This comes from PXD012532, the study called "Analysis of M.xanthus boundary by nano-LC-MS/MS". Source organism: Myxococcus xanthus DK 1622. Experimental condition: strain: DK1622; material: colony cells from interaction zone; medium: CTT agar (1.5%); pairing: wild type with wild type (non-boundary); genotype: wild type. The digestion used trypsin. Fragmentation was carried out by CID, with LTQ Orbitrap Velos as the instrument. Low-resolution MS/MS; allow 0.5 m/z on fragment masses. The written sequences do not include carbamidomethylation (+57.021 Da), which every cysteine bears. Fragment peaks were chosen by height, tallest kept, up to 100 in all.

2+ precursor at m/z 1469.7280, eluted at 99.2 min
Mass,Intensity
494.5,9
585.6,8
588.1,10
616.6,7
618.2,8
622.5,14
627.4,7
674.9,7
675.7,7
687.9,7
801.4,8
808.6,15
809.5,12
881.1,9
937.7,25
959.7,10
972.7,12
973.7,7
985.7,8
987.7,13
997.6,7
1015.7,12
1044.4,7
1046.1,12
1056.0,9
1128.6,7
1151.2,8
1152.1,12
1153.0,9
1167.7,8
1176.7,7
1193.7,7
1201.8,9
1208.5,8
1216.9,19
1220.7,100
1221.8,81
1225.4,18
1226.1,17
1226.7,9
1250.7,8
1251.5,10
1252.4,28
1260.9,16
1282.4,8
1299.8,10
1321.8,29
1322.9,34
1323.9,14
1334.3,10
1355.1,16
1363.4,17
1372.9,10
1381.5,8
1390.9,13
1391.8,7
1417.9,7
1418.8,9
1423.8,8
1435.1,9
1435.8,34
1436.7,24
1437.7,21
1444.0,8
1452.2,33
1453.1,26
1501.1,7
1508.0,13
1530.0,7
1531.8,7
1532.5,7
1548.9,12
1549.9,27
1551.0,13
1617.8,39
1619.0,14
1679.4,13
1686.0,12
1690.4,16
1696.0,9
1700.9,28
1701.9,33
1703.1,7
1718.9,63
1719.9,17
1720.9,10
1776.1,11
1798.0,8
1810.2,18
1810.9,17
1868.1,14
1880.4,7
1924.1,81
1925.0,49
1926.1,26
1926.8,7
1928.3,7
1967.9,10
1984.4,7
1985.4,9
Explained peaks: 622.5 -> y5 | 808.6 -> y7 +SV | 1220.7 -> y10 +PWE | 1321.8 -> y11 +T | 1435.8 -> y12 +N | 1548.9 -> y13 +L | 1696.0 -> y14 +F | 1924.1 -> y17 +GGN | 1176.7 -> y21++ | 1225.4 -> y22++ +P | 1260.9 -> y23++ +A | 1334.3 -> y24++ +F | 1015.7 -> b10 | 1390.9 -> b14 | 1617.8 -> b16 +LN | 1718.9 -> b17 +T | 1418.8 -> y12-NH3 | 1531.8 -> y13-NH3 | 1167.7 -> y21-H2O++ | 997.6 -> b10-H2O | 1226.7 -> b13-NH3 | 1700.9 -> b17-H2O | 1701.9 -> b17-NH3 | 1798.0 -> b18-H2O | 987.7 -> a10 | 1221.8 -> y10 isotope | 1391.8 -> b14 isotope | 1436.7 -> y12 isotope | 1619.0 -> b16 isotope | 1703.1 -> b17-NH3 isotope | 1719.9 -> b17 isotope | 1925.0 -> y17 isotope
Suggested sequence: SIAFAPEDALGGNFLNTPWESVQTAFR
Estimated probability: 99%
Mass error: +4.0 ppm
Source protein: Enoyl-[acyl-carrier-protein] reductase [NADH] (MXAN_6034, Q1CZK4)
Location: 90-116